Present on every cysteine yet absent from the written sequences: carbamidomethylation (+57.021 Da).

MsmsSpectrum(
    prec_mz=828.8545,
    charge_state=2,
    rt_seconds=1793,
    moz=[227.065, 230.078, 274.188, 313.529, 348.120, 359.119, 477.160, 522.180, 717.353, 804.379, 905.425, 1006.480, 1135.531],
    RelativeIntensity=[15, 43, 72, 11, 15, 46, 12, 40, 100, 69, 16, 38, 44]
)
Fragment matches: [(227.065, "b2-H2O+"), (230.078, "int. DN"), (274.188, "y2+"), (359.119, "b3+"), (522.180, "b4+"), (717.353, "y7+"), (804.379, "y8+"), (905.425, "y9+"), (1006.480, "y10+"), (1135.531, "y11+")]
Best match: [+42.0106]-SDNYETTSPSGSDVR
Conf.: confident
Elemental formula: C66H101N19O31 | Intensity explained: 93% | Neutral mass: 1655.694 Da

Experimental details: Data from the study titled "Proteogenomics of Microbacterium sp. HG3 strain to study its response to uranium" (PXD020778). The origin of the sample is Microbacterium sp. Proteolytic enzyme: trypsin. Source instrument: Q Exactive HF.